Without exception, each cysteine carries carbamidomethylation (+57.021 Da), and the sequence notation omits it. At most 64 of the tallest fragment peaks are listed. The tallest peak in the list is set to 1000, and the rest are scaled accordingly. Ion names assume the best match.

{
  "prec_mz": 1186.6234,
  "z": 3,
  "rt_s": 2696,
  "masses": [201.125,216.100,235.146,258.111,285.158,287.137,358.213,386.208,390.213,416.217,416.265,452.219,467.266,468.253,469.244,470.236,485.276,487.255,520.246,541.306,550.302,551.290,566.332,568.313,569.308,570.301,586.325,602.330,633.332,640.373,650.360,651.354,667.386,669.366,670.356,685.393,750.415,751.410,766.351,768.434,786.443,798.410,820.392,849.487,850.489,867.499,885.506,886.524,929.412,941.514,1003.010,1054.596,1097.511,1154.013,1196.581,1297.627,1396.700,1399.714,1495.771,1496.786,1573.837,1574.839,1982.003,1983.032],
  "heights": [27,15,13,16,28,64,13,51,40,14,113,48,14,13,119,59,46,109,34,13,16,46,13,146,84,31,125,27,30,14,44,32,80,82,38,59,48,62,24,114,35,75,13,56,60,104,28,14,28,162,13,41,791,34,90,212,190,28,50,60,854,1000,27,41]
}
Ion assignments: 390.213 (y3 +SQR), 766.351 (y6 +FND), 929.412 (y7 +Y), 1097.511 (y9 +PA), 1196.581 (y10 +V), 1297.627 (y11 +T), 1396.700 (y12 +V), 1495.771 (y13 +V), 1982.003 (y18), 285.158 (internal NAV), 287.137 (internal TNA), 386.208 (internal VTNA), 416.217 (internal TVTN), 1496.786 (y13 isotope)
Ranking:
1. LTKMKEIAEAYLGKTVTNAVVTVPAYFNDSQR - probable
Chemical formula: C159H257N41O49S
Mass error: -3.3 ppm
Share of listed intensity explained: 28%
Species: Homo sapiens
Residues whose order the peaks leave open: L1-K14, T15-A19, P24-A25, F27-D29, S30-R32

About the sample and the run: Taxon: Homo sapiens. The experiment used HCD for fragmentation.